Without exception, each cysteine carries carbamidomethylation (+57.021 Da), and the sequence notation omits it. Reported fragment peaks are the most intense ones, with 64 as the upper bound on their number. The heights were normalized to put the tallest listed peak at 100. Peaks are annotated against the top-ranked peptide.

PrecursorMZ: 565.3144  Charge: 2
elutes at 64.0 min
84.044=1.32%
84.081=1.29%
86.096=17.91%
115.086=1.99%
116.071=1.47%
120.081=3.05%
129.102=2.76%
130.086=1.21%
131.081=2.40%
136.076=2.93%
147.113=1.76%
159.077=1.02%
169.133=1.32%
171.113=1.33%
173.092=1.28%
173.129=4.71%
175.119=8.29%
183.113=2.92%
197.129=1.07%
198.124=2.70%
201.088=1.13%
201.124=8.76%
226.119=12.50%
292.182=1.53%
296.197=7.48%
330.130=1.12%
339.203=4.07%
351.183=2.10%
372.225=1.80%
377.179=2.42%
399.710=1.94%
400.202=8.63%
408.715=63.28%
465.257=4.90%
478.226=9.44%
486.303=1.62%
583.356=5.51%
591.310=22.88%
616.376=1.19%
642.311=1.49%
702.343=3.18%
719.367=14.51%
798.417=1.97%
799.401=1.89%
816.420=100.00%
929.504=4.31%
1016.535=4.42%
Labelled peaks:
816.420,y7
408.715,y7(2+)
591.310,y5
86.096,L/I immonium
719.367,y6
226.119,internal-PQ
478.226,y4
201.124,b2
400.202,y7-NH3(2+)
175.119,y1
296.197,b3-H2O
465.257,y8(2+)
173.129,a2
1016.535,y9
929.504,y8
339.203,internal-IPQ
702.343,y6-NH3
183.113,b2-H2O
198.124,internal-PQ-CO
377.179,y3
351.183,y6-H2O(2+)
798.417,y7-H2O
399.710,y7-H2O(2+)
799.401,y7-NH3
642.311,internal-PQLTSD
84.044,Q-NH3 immonium
Best hit: LSIPQLTSDR, 0.99
Modifications: none; Chemical formula: C48H84N14O17; Precursor mass error: +0.3 ppm; Bonds covered: 8 of 9; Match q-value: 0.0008; Neutral mass: 1128.614 Da

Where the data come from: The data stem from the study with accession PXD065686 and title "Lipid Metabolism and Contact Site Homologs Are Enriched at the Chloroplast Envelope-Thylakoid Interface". Origin (species): Lathyrus oleraceus. Sample details: material: chloroplast membrane fraction; extract: sucrose gradient membrane fraction, in-gel tryptic digest. Protease: trypsin. The data come from Orbitrap Eclipse.